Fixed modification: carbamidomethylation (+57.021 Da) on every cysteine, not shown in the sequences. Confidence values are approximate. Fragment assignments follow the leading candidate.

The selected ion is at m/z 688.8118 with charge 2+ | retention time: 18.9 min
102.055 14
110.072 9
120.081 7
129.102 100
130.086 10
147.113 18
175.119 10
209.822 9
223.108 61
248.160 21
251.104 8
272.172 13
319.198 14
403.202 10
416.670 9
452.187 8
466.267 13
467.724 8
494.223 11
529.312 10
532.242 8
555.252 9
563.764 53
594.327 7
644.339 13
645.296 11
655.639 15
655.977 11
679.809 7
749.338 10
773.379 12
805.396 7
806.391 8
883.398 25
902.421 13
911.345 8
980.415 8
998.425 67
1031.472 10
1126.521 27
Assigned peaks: imm E 102.055, imm F 120.081, y1-H2O+ 129.102, y1-NH3+ 130.086, y1+ 147.113, a2+ 223.108, y2+ 248.160, b2+ 251.104, y3+ 319.198, y4+ 466.267, b4+ 494.223, y9-NH3++ 555.252, y9++ 563.764, y5+ 594.327, y10++ 645.296, precursor-H2O++ 679.809, y7+ 883.398, y8-H2O+ 980.415, y8+ 998.425, y9+ 1126.521
Candidate peptides:
* SYKDCEQFATK: 0.99
PTMs: only the fixed ones | Elemental formula: C59H89N15O21S | Cleavages seen: 9 of 10 | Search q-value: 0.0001 | Measured neutral mass: 1375.609 Da

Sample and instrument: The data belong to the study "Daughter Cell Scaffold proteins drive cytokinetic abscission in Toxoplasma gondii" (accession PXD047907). Sample from Toxoplasma gondii GT1. Recorded for this sample: material: tachyzoites. Cleaved with trypsin. Instrument: Q Exactive.